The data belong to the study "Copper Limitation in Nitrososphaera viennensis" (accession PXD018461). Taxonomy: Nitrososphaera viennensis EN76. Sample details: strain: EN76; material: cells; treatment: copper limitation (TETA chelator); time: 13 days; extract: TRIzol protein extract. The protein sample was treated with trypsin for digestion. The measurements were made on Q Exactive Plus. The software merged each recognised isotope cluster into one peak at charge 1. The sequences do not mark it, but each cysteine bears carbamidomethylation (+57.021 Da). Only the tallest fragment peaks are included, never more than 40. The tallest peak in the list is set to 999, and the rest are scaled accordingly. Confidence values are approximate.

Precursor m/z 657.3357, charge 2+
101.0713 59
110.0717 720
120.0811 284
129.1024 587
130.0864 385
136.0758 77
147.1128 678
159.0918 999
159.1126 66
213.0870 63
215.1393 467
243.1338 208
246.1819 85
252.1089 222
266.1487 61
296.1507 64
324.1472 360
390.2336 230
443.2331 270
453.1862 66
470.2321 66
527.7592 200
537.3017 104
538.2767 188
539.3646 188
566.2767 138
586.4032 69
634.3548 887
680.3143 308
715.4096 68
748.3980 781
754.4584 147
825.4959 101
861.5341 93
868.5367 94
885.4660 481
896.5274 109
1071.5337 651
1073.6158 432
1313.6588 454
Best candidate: LEWHNPFGSVK
Estimated probability: 99%
Competing matches: none
Mods: none; Error: +0.3 ppm; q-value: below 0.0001; Species: Nitrososphaera viennensis; Neutral mass: 1312.657 Da; Residues the ladder does not order: L1-E2, G8-S9
Matched peaks:
101.0713 59 unknown
110.0717 720 immonium H
120.0811 284 immonium F
129.1024 587 y1-H2O
130.0864 385 y1-NH3
136.0758 77 unknown
147.1128 678 y1
159.0918 999 immonium W
159.1126 66 unknown
213.0870 63 unknown
215.1393 467 a2
243.1338 208 b2
246.1819 85 y2
252.1089 222 internal HN
266.1487 61 unknown
296.1507 64 internal WH-CO
324.1472 360 internal WH
390.2336 230 y4
443.2331 270 y8^2+
453.1862 66 internal EWH
470.2321 66 unknown
527.7592 200 y9-NH3^2+
537.3017 104 y5
538.2767 188 a4
539.3646 188 unknown
566.2767 138 b4
586.4032 69 unknown
634.3548 887 y6
680.3143 308 b5
715.4096 68 unknown
748.3980 781 y7
754.4584 147 unknown
825.4959 101 unknown
861.5341 93 unknown
868.5367 94 unknown
885.4660 481 y8
896.5274 109 unknown
1071.5337 651 y9
1073.6158 432 unknown
1313.6588 454 prec